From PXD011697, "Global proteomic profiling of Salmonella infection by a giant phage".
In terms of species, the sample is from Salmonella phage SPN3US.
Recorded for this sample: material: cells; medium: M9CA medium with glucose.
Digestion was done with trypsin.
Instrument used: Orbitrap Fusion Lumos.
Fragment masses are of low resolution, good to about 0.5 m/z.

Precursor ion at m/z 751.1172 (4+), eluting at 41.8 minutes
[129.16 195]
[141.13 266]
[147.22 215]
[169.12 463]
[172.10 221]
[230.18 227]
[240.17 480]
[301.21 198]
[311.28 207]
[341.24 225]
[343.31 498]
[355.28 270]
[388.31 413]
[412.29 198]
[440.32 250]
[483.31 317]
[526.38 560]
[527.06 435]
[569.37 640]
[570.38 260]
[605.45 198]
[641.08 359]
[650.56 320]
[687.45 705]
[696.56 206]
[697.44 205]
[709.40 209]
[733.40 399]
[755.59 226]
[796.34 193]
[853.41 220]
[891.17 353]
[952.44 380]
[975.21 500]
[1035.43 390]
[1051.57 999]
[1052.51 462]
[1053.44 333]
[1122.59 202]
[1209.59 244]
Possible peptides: {"GNETQHEGVTPAAAETQASAPEQKPEPVK": "confident"}
PTMs: none
Theoretical neutral mass: 3000.4425 Da
Bond coverage: 16 of 28
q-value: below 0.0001
Measured neutral mass: 3000.440 Da
Order not shown by the fragments: G1-N2, T4-E7, P11-A12, A13-E15, T16-Q17, P21-Q23, P25-E26, P27-V28
Interpreted peaks:
[129.16 195] y1-H2O
[141.13 266] ?
[147.22 215] y1
[169.12 463] ?
[172.10 221] b2
[230.18 227] ?
[240.17 480] ?
[301.21 198] b3
[311.28 207] ?
[341.24 225] ?
[343.31 498] y3
[355.28 270] ?
[388.31 413] ?
[412.29 198] ?
[440.32 250] ?
[483.31 317] ?
[526.38 560] y9^2+
[527.06 435] ?
[569.37 640] y5
[570.38 260] y5 isotope
[605.45 198] y11^2+
[641.08 359] y12^2+
[650.56 320] y19^3+
[687.45 705] ?
[696.56 206] ?
[697.44 205] y6
[709.40 209] ?
[733.40 399] ?
[755.59 226] y14^2+
[796.34 193] b7
[853.41 220] b8
[891.17 353] y17^2+
[952.44 380] b9
[975.21 500] y19^2+
[1035.43 390] b10-H2O
[1051.57 999] y9
[1052.51 462] y9 isotope
[1053.44 333] ?
[1122.59 202] y10
[1209.59 244] y11